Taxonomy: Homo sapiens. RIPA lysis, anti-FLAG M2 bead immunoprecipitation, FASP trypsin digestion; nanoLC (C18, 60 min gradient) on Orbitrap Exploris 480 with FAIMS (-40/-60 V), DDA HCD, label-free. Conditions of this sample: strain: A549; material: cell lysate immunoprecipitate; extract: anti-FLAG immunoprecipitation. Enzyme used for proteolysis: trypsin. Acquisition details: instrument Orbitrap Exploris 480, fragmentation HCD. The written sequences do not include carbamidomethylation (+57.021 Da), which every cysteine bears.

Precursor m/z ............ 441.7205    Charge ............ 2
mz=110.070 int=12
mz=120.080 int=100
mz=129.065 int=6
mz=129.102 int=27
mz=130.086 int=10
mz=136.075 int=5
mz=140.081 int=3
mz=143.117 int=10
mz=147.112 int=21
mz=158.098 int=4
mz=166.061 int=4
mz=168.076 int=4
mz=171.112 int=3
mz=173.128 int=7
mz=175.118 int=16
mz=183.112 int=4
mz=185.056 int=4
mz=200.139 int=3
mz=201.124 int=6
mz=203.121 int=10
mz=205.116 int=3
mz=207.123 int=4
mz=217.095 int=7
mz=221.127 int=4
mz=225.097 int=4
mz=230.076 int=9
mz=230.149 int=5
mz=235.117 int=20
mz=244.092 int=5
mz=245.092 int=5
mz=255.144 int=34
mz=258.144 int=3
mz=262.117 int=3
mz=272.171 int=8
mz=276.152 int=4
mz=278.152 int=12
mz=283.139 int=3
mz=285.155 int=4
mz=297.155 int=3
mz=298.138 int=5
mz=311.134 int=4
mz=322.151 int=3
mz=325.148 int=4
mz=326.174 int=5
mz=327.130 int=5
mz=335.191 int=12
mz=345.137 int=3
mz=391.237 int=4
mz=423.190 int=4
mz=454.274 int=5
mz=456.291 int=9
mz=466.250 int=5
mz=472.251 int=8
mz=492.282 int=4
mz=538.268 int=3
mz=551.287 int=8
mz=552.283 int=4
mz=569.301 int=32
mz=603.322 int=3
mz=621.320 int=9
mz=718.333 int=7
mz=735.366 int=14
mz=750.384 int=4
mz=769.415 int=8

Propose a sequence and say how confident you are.
FNETLMK
How sure: confident

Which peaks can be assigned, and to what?
120.080 imm. F; 129.102 y1-H2O; 130.086 y1-NH3; 147.112 y1; 245.092 b2-NH3; 262.117 b2; 278.152 y2; 327.130 NET-H2O internal; 345.137 NET internal; 391.237 y3; 492.282 y4; 621.320 y5; 718.333 y6-NH3; 735.366 y6

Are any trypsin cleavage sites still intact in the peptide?
No missed cleavages.